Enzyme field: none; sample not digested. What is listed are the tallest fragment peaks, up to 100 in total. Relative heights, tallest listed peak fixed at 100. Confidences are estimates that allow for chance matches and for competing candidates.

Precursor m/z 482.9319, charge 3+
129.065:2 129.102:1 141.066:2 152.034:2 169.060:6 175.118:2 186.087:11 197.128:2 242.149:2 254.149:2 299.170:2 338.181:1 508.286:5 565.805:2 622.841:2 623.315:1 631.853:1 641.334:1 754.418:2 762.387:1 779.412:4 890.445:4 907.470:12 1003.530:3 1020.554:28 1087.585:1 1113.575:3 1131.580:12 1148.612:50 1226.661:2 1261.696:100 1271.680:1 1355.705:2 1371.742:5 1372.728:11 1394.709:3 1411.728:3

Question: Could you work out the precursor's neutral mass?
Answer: By the relation M = (m/z − 1.00728) × 3, M is 1445.774 Da.

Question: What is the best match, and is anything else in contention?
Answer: GQLQIQRDGIYR (99%)

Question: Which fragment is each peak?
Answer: 175.12 [y1]; 338.18 [y2]; 508.29 [y4]; 623.32 [y5]; 779.41 [y6]; 907.47 [y7]; 1020.55 [y8]; 1148.61 [y9]; 1261.70 [y10]; 186.09 [b2]; 299.17 [b3]; 762.39 [y6-17]; 890.45 [y7-17]; 1003.53 [y8-17]; 1131.58 [y9-17]; 565.81 [y9-18^2]; 622.84 [y10-17^2]; 1371.74 [y11-18]; 1372.73 [y11-17]; 169.06 [b2-17]; 242.15 [internal QL]

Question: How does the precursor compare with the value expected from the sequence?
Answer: Theoretical m/z 482.9319; mass error 0.0 ppm.

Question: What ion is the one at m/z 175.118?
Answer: At m/z 175.118 the ion is y1, which denotes the last residue (R), charge 1+.